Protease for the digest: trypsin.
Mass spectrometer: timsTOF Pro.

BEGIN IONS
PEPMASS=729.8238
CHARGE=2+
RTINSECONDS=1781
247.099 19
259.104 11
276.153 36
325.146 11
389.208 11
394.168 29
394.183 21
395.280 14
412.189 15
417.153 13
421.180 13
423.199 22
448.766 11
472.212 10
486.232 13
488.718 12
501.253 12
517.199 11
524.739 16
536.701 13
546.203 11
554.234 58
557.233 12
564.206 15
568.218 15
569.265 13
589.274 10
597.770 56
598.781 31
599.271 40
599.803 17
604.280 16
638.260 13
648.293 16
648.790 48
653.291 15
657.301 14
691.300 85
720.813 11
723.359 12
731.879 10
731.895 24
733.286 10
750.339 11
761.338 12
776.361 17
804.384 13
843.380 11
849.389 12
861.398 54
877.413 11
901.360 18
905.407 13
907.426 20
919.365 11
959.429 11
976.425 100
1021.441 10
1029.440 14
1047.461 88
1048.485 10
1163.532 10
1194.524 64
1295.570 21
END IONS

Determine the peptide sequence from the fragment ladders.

The precursor, m/z 729.8238 with charge state 2+, has neutral mass 1457.633 Da.

For the y series, read from the C-terminus and start from water plus a proton (19.018):
y2 276.153: +257.135 = a gap consistent with A + W, or E + K, or R + T
y4 554.234: +278.081 = a gap consistent with D + Y, or M + M(+15.99)
y5 691.300: +137.066 = H
y6 804.384: +113.084 = L/I
y7 861.398: +57.014 = G
y8 976.425: +115.027 = D
y9 1047.461: +71.036 = A
y10 1194.524: +147.063 = F
y11 1295.570: +101.046 = T
From the final y ion to the full peptide (MH+): 163.07 = Y

b ions, from the N-terminus, starting at a proton (1.007):
b? 412.189: +411.182 = unidentified residues
b? 905.407: +493.218 = unidentified residues

These singly charged ions give only part of the sequence: YTFADGLH[gap 278.081][gap 257.135]. L stands for leucine or isoleucine, which have the same mass.

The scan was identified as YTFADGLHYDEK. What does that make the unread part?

YD accounts for the 278.081 gap (calc. 278.090).
EK accounts for the 257.135 gap (calc. 257.138).
Its calculated mass is 1457.646 Da, and the precursor gives 1457.633.

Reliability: 99%
Assigned peaks:
mz,ion
276.153,y2
394.168,b3-H2O
394.183,y6-NH3^2
412.189,b3
423.199,internal DGLH
488.718,y8^2
554.234,y4
597.770,y10^2
648.293,y11^2
691.300,y5
720.813,parent-H2O^2
750.339,b7-H2O
804.384,y6
843.380,y7-H2O
861.398,y7
877.413,a8
905.407,b8
976.425,y8
1029.440,y9-H2O
1047.461,y9
1194.524,y10
1295.570,y11